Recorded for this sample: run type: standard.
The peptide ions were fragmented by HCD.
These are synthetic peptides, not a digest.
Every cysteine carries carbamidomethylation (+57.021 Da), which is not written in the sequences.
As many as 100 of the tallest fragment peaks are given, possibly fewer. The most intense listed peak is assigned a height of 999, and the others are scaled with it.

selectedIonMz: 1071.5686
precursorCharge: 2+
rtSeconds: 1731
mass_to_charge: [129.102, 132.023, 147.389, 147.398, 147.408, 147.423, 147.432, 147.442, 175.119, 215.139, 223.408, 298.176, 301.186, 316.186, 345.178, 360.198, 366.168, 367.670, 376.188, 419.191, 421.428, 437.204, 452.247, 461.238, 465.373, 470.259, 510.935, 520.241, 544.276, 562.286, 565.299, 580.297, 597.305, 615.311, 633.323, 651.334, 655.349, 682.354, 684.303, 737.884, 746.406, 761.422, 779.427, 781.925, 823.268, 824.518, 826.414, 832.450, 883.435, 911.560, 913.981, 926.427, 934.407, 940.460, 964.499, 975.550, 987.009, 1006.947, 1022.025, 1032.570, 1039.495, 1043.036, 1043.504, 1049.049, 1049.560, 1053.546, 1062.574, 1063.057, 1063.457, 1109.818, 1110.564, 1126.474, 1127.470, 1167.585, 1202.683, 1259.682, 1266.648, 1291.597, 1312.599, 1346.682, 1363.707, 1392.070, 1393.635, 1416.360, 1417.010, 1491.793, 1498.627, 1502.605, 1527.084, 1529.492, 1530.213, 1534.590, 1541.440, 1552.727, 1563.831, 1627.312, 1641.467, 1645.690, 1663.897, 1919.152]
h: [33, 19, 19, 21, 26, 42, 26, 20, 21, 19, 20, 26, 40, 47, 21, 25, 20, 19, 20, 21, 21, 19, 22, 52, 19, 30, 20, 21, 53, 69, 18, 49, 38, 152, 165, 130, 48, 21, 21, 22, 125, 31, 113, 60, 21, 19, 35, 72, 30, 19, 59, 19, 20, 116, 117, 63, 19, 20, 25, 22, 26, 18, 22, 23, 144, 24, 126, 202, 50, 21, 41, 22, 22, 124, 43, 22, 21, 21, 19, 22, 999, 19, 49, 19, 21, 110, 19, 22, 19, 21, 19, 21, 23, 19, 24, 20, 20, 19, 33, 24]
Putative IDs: {"TLTYTAKPVGGIGGGGGPPTGAGR": "near certain"}
PTMs: none | Molecular formula: C93H152N28O30 | Monoisotopic mass: 2141.1229 Da | Mass error: -0.1 ppm | Explained intensity: 66% | Backbone bonds with an ion: 16 of 23 | Neutral mass: 2141.123 Da
Peak annotations:
y1	175.119
y4	360.198
y7	655.349
y10	826.414
y11	883.435
y12	940.460
y13	1053.546
y14	1110.564
y15	1167.585
y16	1266.648
y17	1363.707
y17^2	682.354
y18	1491.793
y18^2	746.406
y19^2	781.925
y20	1663.897
y20^2	832.450
y21^2	913.981
y22^2	964.499
b2	215.139
b3	316.186
b5	580.297
b6	651.334
b7	779.427
b9	975.550
b10	1032.570
b12	1202.683
b13	1259.682
y17-NH3	1346.682
y18-NH3^2	737.884
b3-H2O	298.176
b5-H2O	562.286
b6-H2O	633.323
b7-H2O	761.422
precursor-H2O^2	1062.574
precursor-NH3^2	1063.057
int(TAK)	301.186
int(TYT)	366.168
int(TYTA)	437.204